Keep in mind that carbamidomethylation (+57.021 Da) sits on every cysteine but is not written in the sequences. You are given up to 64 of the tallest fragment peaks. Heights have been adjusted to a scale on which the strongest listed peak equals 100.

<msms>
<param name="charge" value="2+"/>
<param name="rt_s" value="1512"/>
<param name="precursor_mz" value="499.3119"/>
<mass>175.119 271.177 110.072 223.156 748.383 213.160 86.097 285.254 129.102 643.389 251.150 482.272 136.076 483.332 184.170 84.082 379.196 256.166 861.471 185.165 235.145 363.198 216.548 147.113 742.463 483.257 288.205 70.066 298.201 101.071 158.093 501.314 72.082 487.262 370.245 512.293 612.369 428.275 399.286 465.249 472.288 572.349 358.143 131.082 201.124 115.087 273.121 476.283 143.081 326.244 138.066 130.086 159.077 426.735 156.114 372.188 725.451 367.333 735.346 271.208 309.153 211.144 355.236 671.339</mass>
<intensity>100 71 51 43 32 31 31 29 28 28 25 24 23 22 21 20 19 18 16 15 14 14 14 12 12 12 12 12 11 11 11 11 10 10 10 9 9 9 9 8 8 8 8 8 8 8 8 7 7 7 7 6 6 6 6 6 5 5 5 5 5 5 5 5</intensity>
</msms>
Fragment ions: 175.119 -> y1, 86.097 -> immonium L/I, 643.389 -> y6, 84.082 -> immonium K-NH3, 256.166 -> b3, 742.463 -> y7, 70.066 -> immonium P, 158.093 -> y1-NH3, 501.314 -> y4, 72.082 -> immonium V, 428.275 -> y8++, 572.349 -> y5, 115.087 -> a2, 143.081 -> b2, 355.236 -> b4
Shortlist: {"AALVAAPTKR": "firm, 99%"}
Theoretical neutral mass: 996.6080 Da
Error: +1.2 ppm
Cleavages seen: 6 of 9
Protein: Peroxisomal membrane protein PEX14 (Esi_0023_0117, D8LIY3)
Residues: 64-73
Taxon: Ectocarpus siliculosus
Observed mass: 996.609 Da
Residues the ladder does not order: P7-K9

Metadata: Species of origin: Ectocarpus siliculosus. enzyme=trypsin. Measured on Q Exactive HF-X (HCD).